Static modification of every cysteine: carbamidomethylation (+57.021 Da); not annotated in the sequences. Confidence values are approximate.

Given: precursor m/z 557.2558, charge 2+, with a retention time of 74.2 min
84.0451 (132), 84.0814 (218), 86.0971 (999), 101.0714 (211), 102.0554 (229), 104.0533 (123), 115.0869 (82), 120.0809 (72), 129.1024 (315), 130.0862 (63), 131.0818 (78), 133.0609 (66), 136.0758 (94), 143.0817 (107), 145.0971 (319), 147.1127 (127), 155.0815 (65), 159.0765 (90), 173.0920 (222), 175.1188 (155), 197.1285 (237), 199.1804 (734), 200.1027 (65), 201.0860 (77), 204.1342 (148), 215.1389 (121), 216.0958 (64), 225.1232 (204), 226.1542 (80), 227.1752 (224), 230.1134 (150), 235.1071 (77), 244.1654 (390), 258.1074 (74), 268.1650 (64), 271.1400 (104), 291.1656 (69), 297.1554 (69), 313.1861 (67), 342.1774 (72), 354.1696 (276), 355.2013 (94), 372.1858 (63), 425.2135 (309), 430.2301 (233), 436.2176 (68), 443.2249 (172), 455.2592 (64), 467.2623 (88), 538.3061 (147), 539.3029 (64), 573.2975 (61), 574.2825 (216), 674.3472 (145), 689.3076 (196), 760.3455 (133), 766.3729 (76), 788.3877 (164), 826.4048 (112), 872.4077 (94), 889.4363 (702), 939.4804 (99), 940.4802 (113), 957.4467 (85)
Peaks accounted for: y1+ = 147.1127; y2+ = 204.1342; y4+ = 430.2301; y6+ = 574.2825; y7+ = 689.3076; y8+ = 760.3455; b2+ = 225.1232; b3+ = 354.1696; y1-H2O+ = 129.1024; y1-NH3+ = 130.0862; a1+ = 84.0451; a2+ = 197.1285; immonium K-NH3 = 84.0814; immonium L/I = 86.0971; immonium Q = 101.0714; immonium E = 102.0554
Suggested sequence: [Gln->pyro-Glu]-QLEADGSPEGK (99%)
Chemical formula: C46H72N12O20 | Monoisotopic mass: 1112.4986 Da | Bond coverage: 7 of 10 | Observed mass: 1112.497 Da | Order not fixed by the main ion series: Q1-L2, G6-S7, P8-E9

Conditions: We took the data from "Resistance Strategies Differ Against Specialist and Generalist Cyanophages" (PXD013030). The sample was digested using trypsin. Instrument used: Q Exactive. Fragmentation used: HCD.